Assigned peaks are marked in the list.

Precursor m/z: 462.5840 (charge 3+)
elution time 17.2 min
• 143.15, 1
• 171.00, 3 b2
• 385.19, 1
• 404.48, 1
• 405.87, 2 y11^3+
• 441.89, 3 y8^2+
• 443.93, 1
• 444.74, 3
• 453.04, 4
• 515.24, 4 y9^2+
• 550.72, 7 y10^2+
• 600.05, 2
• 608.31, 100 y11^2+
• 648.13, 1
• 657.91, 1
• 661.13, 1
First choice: AVDAM(+15.99)IPVGRGQR
ID confidence: 0.99
Modified residues: oxidation on M5 | Formula: C57H100N20O18S | Precursor mass error: +4.1 ppm | Explained intensity: 87% | Backbone bonds with an ion: 4 of 12 | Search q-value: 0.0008 | Observed mass: 1384.730 Da

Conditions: Proteins were cut into peptides with trypsin. Precursors were fragmented using CID; instrument: LTQ Orbitrap. The fragment scans are low resolution (about ±0.5 m/z).